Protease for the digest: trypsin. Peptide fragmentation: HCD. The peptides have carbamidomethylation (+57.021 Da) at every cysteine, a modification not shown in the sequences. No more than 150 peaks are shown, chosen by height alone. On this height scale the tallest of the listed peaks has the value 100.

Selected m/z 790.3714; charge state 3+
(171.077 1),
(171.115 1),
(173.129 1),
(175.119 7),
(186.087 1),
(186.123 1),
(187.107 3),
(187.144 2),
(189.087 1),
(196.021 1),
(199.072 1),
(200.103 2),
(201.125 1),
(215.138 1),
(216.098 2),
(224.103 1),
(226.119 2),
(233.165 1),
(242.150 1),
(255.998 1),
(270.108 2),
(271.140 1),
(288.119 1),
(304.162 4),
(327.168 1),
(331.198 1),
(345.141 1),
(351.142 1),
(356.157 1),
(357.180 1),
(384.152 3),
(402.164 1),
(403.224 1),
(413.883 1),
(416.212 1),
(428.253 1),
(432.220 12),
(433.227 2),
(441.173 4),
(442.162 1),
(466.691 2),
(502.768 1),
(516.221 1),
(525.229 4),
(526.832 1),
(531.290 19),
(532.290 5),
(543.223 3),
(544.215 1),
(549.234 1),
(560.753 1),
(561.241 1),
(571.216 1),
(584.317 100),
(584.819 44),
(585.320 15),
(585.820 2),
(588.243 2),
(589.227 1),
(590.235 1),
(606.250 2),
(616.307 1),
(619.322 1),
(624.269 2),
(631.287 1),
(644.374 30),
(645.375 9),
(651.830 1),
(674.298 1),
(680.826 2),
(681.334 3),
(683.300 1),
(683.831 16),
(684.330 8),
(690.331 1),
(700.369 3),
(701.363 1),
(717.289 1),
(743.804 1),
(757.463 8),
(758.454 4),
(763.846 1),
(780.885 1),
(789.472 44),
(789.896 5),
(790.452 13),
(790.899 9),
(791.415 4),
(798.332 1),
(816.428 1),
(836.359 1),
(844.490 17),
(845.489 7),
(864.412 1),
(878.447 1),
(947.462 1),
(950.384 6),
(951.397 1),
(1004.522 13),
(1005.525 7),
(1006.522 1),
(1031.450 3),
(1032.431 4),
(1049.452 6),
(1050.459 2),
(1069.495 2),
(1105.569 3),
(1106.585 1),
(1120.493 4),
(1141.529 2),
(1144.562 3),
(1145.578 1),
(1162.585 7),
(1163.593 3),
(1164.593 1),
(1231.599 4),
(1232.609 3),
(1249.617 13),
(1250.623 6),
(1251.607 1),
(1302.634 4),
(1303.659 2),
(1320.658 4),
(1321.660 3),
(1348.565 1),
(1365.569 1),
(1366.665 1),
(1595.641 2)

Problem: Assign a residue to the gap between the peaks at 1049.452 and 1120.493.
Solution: Between the peaks lies a gap of 71.041, matching alanine (A), for which the residue mass is 71.037.

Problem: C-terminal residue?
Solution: Arginine, i.e. R.

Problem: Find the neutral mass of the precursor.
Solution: Take the m/z, subtract 1.00728, multiply what remains by 3, and you get 2368.092 Da.

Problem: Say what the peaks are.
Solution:
int VA	171.115
int SI-CO	173.129
y1	175.119
int AN	186.087
a2	189.087
b2-H2O	199.072
int SI	201.125
int TN	216.098
b3-H2O	270.108
b3	288.119
y2	304.162
int ETN	345.141
int VQE	357.180
b4-H2O	384.152
b4	402.164
y3	432.220
y3 13C	433.227
b5-H2O	441.173
b5-NH3	442.162
y8++	502.768
y4	531.290
y4 13C	532.290
b6-H2O	588.243
b6-NH3	589.227
b6-NH3 13C	590.235
b6	606.250
y11-H2O++	616.307
y5	644.374
y5 13C	645.375
y12-H2O++	651.830
y13-H2O++	701.363
b7-H2O	717.289
y6	757.463
y7	844.490
y7 13C	845.489
y17-NH3++	947.462
b9	950.384
y8	1004.522
y8 13C	1005.525
y8 13C2	1006.522
b10-H2O	1031.450
b10-NH3	1032.431
b10	1049.452
b10 13C	1050.459
y9	1105.569
b11	1120.493
y10-H2O	1144.562
y10	1162.585
y10 13C	1163.593
y10 13C2	1164.593
y11-H2O	1231.599
y11-H2O 13C	1232.609
y11	1249.617
y11 13C	1250.623
y12-H2O	1302.634
y12	1320.658
y12 13C	1321.660
b14-NH3	1348.565
b16-NH3	1595.641

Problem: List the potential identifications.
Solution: ESANGFETNVASGTCSIIVQER (confident, 99%)

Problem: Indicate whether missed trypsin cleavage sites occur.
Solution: Zero.